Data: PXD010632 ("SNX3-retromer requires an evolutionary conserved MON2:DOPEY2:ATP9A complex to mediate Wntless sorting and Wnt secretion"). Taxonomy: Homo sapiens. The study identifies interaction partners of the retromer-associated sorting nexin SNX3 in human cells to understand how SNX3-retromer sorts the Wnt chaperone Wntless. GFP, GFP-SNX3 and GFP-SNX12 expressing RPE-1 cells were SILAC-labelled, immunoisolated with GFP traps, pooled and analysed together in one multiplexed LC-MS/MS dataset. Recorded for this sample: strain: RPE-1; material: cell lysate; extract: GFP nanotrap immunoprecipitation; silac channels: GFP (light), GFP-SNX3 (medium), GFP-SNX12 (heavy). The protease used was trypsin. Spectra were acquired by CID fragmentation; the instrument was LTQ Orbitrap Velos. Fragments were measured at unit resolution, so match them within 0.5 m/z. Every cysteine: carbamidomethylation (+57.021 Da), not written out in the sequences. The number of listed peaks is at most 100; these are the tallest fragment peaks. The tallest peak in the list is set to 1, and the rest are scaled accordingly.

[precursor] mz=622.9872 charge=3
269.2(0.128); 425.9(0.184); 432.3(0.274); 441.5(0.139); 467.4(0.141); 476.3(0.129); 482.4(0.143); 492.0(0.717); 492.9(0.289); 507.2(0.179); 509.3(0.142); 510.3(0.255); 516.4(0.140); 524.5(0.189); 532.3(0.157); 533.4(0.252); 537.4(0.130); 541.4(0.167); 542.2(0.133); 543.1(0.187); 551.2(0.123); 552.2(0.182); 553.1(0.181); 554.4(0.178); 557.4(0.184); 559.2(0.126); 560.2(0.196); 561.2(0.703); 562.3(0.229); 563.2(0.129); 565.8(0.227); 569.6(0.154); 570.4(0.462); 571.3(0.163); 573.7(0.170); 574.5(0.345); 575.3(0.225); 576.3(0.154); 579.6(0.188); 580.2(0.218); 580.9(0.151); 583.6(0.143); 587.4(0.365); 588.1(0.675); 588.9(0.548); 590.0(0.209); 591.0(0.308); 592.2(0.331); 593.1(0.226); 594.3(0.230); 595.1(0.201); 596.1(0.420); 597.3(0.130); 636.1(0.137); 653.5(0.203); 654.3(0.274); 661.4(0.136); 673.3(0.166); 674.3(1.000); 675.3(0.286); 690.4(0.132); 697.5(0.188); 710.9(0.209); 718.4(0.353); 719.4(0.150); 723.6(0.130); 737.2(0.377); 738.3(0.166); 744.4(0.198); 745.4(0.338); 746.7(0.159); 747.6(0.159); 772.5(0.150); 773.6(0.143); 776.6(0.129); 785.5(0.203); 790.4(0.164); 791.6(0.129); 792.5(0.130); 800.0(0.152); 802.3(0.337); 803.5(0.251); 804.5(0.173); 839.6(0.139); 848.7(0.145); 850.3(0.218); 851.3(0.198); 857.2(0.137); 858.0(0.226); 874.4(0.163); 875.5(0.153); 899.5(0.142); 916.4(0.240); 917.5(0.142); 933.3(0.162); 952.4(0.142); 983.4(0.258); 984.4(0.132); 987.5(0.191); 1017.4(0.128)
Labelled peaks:
* 269.2 = y2
* 425.9 = b7++
* 432.3 = y3
* 476.3 = b8++
* 507.2 = b4
* 509.3 = y8++
* 533.4 = b9++
* 561.2 = y4
* 562.3 = y4 isotope
* 565.8 = y9++
* 674.3 = y5
* 675.3 = y5 isotope
* 718.4 = b12++
* 737.2 = b6
* 738.3 = b6 isotope
* 800.0 = b13++
* 802.3 = y6
* 916.4 = y7
* 917.5 = y7 isotope
* 1017.4 = y8
Interpretation: LQHQTELTNQLEYNK[+8.0142] [99%]
Molecular formula: C74[13C]6H127N21[15N]2O28; Theoretical neutral mass: 1865.9363 Da; Mass error: +1.9 ppm; Bond coverage: 9 of 14; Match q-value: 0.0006; Protein match: Serine/threonine-protein kinase TAO1 (TAOK1, Q7L7X3); Residues: 680-694; Neutral mass: 1865.940 Da; Order not fixed by the main ion series: L1-Q4, T5-E6, N14-K15